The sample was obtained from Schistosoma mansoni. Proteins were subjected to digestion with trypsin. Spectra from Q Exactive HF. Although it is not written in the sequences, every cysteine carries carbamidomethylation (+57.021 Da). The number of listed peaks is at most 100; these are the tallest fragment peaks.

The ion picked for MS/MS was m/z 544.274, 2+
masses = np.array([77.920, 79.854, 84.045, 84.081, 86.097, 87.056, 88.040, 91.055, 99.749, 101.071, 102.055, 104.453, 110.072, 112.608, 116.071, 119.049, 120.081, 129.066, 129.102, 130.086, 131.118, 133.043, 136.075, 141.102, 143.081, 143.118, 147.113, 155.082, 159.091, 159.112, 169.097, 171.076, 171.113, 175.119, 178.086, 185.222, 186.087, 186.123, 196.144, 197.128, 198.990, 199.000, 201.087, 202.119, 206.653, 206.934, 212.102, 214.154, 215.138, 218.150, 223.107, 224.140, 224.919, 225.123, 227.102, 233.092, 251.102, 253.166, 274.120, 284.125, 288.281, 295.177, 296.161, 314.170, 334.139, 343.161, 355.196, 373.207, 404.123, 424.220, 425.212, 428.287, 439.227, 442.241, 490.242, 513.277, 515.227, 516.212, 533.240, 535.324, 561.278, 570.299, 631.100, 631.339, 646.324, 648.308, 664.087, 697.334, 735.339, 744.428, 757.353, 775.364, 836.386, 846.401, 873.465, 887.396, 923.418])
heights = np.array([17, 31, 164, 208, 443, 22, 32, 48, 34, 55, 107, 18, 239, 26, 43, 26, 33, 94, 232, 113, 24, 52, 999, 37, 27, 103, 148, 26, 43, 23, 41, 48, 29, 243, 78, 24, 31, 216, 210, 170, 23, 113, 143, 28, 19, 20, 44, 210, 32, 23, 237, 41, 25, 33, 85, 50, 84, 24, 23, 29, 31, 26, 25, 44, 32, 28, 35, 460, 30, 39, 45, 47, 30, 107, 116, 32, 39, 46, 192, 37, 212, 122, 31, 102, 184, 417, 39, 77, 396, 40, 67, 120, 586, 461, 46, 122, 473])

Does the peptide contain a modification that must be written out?
None to report.

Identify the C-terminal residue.
Lysine, K.

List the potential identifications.
QIAEICPEK, very strong

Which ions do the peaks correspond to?
84.045 [immonium E-H2O]; 84.081 [immonium K-NH3]; 86.097 [immonium L/I]; 101.071 [a1]; 102.055 [immonium E]; 129.102 [y1-H2O]; 130.086 [y1-NH3]; 133.043 [immonium C(cam)]; 147.113 [y1]; 214.154 [a2]; 224.140 [b2-H2O]; 225.123 [b2-NH3]; 295.177 [b3-H2O]; 296.161 [b3-NH3]; 314.170 [internal-IAE]; 355.196 [y3-H2O]; 373.207 [y3]; 424.220 [b4-H2O]; 515.227 [y4-H2O]; 516.212 [y4-NH3]; 533.240 [y4]; 646.324 [y5]; 697.334 [b6-H2O]; 757.353 [y6-H2O]; 775.364 [y6]; 846.401 [y7]
Another precursor seems to contribute: YSTSSAWER [z=2] - 175.119 [y1]; 251.102 [b2]; 490.242 [y3]; 561.278 [y4]; 648.308 [y5]; 735.339 [y6]; 836.386 [y7]; 923.418 [y8]